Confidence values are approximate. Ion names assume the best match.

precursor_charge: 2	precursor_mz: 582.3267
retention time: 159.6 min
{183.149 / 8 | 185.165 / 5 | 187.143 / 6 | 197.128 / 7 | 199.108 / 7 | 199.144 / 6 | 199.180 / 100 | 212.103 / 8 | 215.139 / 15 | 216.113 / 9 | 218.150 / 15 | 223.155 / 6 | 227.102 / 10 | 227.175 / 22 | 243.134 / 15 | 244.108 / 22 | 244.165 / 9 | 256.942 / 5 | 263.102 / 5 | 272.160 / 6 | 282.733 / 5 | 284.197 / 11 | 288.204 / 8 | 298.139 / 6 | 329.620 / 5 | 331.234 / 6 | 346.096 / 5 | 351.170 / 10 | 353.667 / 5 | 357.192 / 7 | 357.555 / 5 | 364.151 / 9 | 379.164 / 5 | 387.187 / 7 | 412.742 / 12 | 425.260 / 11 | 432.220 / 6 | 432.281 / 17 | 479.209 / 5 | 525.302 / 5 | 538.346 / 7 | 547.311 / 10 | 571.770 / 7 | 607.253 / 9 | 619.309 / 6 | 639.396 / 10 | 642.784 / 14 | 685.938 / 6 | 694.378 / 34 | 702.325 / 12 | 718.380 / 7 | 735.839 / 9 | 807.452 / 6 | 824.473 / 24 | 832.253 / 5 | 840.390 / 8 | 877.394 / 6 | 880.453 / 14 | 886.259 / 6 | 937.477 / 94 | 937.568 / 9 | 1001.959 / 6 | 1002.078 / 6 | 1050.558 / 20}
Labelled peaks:
187.143	internal TI-CO
197.128	internal TI-H2O
199.180	a2
215.139	internal TI
216.113	internal GW-CO
218.150	y2
227.175	b2
244.108	internal GW
263.102	internal FD
284.197	b3
331.234	y3
357.192	internal LGW
364.151	internal FDT
432.220	y7-NH3++
432.281	y4
547.311	y5
694.378	y6
880.453	y7
937.477	y8
1050.558	y9
Shortlist: {"LLGWFDTIAK": "very strong"}
PTMs: none; Calculated monoisotopic mass: 1162.6386 Da; Mass error: +0.2 ppm; Explained intensity: 56%; Bonds covered: 8 of 9; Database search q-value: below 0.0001; Taxon: Chlorobaculum tepidum; Measured neutral mass: 1162.639 Da

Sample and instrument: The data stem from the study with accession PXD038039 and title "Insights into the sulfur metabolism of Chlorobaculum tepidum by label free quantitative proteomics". The sample material stems from Chlorobaculum tepidum TLS. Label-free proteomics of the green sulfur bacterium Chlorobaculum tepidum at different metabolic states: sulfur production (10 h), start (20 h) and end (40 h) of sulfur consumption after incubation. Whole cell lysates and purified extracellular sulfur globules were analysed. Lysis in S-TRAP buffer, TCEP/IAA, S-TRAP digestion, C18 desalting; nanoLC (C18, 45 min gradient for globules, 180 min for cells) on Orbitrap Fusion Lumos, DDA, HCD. Conditions of this sample: material: whole cell lysate; time: 40 hours post incubation. The proteins were cleaved with trypsin. Method used for fragmentation: HCD.